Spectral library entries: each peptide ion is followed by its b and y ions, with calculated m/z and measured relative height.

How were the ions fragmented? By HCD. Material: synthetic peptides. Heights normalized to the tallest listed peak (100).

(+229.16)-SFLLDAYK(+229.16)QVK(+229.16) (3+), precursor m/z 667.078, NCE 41
317.202 43 b1
376.276 56 y1
464.271 56 b2
475.344 30 y2
480.834 11 y4^2
562.366 10 y5^2
577.355 58 b3
597.884 80 y6^2
603.403 35 y3
655.398 14 y7^2
690.439 25 b4
698.916 18 b8^2
711.940 13 y8^2
762.945 20 b9^2
768.482 13 y9^2
805.466 100 b5
812.479 8 b10^2
842.016 10 y10^2
876.503 31 b6
960.661 10 y4
1123.724 7 y5
1194.761 6 y6
1309.788 9 y7
1422.872 5 y8
1524.883 2 b9

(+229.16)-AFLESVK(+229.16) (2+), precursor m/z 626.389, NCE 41
301.207 100 b1
376.276 76 y1
448.276 92 b2
475.344 27 y2
561.360 45 b3
562.376 61 y3
690.402 64 b4
691.419 49 y4
777.434 48 b5
804.503 23 y5
876.503 11 b6
951.571 22 y6

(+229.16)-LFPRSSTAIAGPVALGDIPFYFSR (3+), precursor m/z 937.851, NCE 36
175.119 14 y1
262.151 6 y2
343.254 14 b1
372.242 8 b4^2
408.706 5 y6^2
409.219 7 y3
415.758 1 b5^2
459.274 1 b6^2
490.323 12 b2
509.798 5 b7^2
545.316 23 b8^2
572.283 8 y4
601.858 39 b9^2
637.377 38 b10^2
665.888 95 b11^2
714.414 33 b12^2
719.351 7 y5
741.393 3 y13^2
743.477 1 b4
763.948 88 b13^2
799.467 72 b14^2
816.404 81 y6
856.009 19 b15^2
884.520 8 b16^2
917.541 1 b6
929.488 100 y7
942.033 66 b17^2
998.575 11 b18^2
1018.588 3 b7
1044.515 17 y8
1047.101 1 b19^2
1089.625 14 b8
1101.536 82 y9
1120.636 2 b20^2
1161.616 5 y22^2
1202.709 17 b9
1214.620 53 y10
1235.150 8 y23^2
1273.747 22 b10
1285.658 53 y11
1319.218 2 b23^2
1330.768 46 b11
1384.726 11 y12
1481.779 13 y13
1526.889 3 b13
1538.800 16 y14
1597.926 3 b14
1609.837 10 y15
1722.921 1 y16
1883.059 3 b17

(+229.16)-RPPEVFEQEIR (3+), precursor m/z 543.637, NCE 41
175.119 82 y1
193.639 3 b1^2
288.203 100 y2
290.692 4 b3^2
355.213 30 b4^2
386.271 13 b1
404.748 15 b5^2
417.246 8 y3
478.282 30 b6^2
542.803 66 b7^2
545.304 33 y4
606.832 54 b8^2
622.320 7 y10^2
671.354 47 b9^2
674.347 33 y5
709.419 9 b4
727.896 3 b10^2
808.488 4 b5
821.415 44 y6
920.484 20 y7
1049.526 3 y8
1084.599 12 b7
1146.579 8 y9
1212.657 3 b8
1243.632 17 y10

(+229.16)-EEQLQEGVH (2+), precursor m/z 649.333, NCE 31
156.077 100 y1
255.145 9 y2
312.167 15 y3
359.213 3 b1
441.209 6 y4
488.255 5 b2
616.314 14 b3
729.398 15 b4
857.457 15 b5
986.499 15 b6
1043.521 36 b7
1142.589 40 b8